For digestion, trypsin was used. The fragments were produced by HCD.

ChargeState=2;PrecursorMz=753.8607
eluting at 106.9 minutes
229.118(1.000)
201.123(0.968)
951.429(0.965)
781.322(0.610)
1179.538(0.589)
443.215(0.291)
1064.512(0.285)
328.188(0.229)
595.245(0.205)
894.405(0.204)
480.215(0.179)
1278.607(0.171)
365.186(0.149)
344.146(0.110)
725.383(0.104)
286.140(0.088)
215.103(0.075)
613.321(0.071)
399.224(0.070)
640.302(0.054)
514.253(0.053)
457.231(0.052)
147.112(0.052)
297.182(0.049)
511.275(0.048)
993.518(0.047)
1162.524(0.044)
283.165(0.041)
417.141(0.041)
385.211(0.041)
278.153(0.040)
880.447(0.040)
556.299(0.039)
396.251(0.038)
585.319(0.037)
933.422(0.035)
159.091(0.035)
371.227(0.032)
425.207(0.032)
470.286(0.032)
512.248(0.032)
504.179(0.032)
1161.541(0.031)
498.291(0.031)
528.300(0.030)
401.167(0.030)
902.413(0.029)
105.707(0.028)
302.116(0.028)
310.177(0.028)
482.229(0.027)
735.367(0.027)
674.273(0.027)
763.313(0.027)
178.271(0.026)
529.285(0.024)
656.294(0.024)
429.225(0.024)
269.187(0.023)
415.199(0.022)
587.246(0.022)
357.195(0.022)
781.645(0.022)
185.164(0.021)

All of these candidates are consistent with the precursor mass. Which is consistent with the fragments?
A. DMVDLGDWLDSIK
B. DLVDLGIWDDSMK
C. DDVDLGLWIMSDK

Answer: B
Ion matches (b and y): 1 for A, 16 for B and 2 for C.

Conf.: near certain
Explained peaks: y1 +K 147.112, y2 +M 278.153, y3 +S 365.186, y4 +D 480.215, y5 +D 595.245, y6 +W 781.322, y7 +I 894.405, y8 +G 951.429, y9 +L 1064.512, y10 +D 1179.538, y11 +V 1278.607, b2 +DL 229.118, b3 +V 328.188, b4 +D 443.215, b5 +L 556.299, b6 +G 613.321, y6-H2O 763.313, y8-H2O 933.422, b3-H2O 310.177, b4-H2O 425.207, a2 201.123, int(VD) 215.103, int(DLG) 286.140, int(WD) 302.116, int(GIW) 357.195, int(VDLG) 385.211, int(DLGI) 399.224, int(IWD) 415.199, int(WDD) 417.141, W immonium 159.091